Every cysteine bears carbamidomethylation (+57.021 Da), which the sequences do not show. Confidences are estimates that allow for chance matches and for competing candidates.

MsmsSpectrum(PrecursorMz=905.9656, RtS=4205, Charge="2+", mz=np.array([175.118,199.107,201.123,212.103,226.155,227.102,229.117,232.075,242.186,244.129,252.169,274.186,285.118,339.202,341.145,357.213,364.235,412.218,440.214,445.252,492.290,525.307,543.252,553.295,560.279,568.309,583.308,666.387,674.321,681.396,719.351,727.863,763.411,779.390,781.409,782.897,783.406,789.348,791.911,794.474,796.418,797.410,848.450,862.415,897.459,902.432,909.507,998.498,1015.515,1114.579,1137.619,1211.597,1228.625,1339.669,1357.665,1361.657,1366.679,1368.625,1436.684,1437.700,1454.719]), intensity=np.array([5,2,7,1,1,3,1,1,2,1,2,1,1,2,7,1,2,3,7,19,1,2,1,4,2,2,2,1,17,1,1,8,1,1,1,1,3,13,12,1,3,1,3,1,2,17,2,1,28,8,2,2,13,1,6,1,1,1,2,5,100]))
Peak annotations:
mz,ion
175.118,y1
199.107,PE-CO internal
201.123,a2
226.155,KP internal
227.102,PE internal
229.117,b2
242.186,LK internal
274.186,y2
339.202,b3-H2O
341.145,PEN internal
357.213,b3
440.214,PENV internal
445.252,y4
543.252,y5-NH3
553.295,PENVL internal
560.279,y5
583.308,b5
674.321,y6
719.351,y13-NH3++
727.863,y13++
779.390,b7-NH3
782.897,y14-H2O++
783.406,y14-NH3++
789.348,y7
791.911,y14++
796.418,b7
848.450,y15++
897.459,prec-NH3++
902.432,y8
909.507,b8
998.498,y9-NH3
1015.515,y9
1114.579,y10
1137.619,b10
1211.597,y11-NH3
1228.625,y11
1339.669,y12-H2O
1357.665,y12
1366.679,b12
1437.700,y13-NH3
1454.719,y13
Proposed peptide: DLKPENVLLDNDGNVR
Conf.: almost certain, 99%
Formula: C76H127N23O28 | Error: -3.0 ppm | Intensity explained: 91% | Bond coverage: 14 of 15 | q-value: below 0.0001 | Protein: Rhodopsin kinase GRK1 (GRK1, Q15835) | Residues: 317-332 | Neutral mass: 1809.917 Da | Order not fixed by the main ion series: G13-N14

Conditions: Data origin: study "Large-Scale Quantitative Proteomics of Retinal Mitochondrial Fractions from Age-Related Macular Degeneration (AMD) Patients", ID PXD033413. The sample originates from Homo sapiens. The sample: material: retinal pigment epithelium, organelle-enriched fraction; clinical group: early AMD (Minnesota Grading System stage 2). The digestion used trypsin. Recorded on Orbitrap Fusion Lumos.